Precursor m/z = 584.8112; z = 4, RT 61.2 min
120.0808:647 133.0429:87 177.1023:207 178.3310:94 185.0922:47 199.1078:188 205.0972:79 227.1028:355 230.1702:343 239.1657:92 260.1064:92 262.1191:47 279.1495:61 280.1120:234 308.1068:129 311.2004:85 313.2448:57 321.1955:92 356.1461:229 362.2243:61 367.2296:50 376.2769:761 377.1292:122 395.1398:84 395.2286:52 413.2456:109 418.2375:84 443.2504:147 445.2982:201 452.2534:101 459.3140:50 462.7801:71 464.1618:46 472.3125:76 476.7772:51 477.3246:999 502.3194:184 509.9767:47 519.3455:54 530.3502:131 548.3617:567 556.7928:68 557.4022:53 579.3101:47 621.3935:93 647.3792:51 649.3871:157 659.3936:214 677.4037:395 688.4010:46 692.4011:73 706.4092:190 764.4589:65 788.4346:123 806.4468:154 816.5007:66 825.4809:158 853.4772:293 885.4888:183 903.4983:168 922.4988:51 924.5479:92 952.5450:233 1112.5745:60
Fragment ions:
| m/z | ion |
|---|---|
| 477.3246 | y2 |
| 376.2769 | y1 |
| 120.0808 | imm(F) |
| 548.3617 | y3 |
| 677.4037 | y4 |
| 227.1028 | internal PE |
| 230.1702 | cleaved tag |
| 853.4772 | b6 |
| 280.1120 | internal C(+57.02)F-CO |
| 952.5450 | b7 |
| 356.1461 | internal PEE |
| 659.3936 | y4-H2O |
| 177.1023 | internal GF-CO |
| 445.2982 | b2 |
| 706.4092 | b5 |
| 199.1078 | internal PE-CO |
| 502.3194 | b3 |
| 885.4888 | y6-H2O |
| 903.4983 | y6 |
| 825.4809 | a6 |
| 649.3871 | b4 |
| 806.4468 | y5 |
| 443.2504 | y6-H2O^2 |
| 530.3502 | y3-H2O |
| 308.1068 | internal C(+57.02)F |
| 788.4346 | y5-H2O |
| 377.1292 | internal C(+57.02)FS-H2O |
| 452.2534 | y6^2 |
| 621.3935 | a4 |
| 260.1064 | internal VC(+57.02) |
| 239.1657 | y2^2 |
| 924.5479 | a7 |
| 133.0429 | imm(C(cam)) |
| 395.1398 | internal C(+57.02)FS |
| 418.2375 | b6-H2O^2 |
| 205.0972 | internal GF |
| 556.7928 | b8^2 |
| 1112.5745 | b8 |
| 476.7772 | b7^2 |
| 459.3140 | y2-H2O |
| 262.1191 | internal GFG |
| 185.0922 | internal SP |
| 688.4010 | b5-H2O |
Peptide matches:
1. SK(+229.16)GFGFVC(+57.02)FSSPEEATK(+229.16)	90%
Modifications: a TMT 6/10/11-plex tag on K2, carbamidomethylation on C8 and a TMT 6/10/11-plex tag on K17; Formula: C100[13C]8H164N22[15N]2O31S; Precursor error: +10.0 ppm; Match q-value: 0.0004; Neutral mass: 2335.216 Da; Order not shown by the fragments: S1-K2, F9-S11

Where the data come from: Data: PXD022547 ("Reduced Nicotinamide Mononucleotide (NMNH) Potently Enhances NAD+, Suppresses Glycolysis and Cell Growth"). Source organism: Homo sapiens. Sample details: material: cultured cells. Protein digestion was performed with trypsin. Fragmentation was carried out by HCD, with Orbitrap Fusion Lumos as the instrument.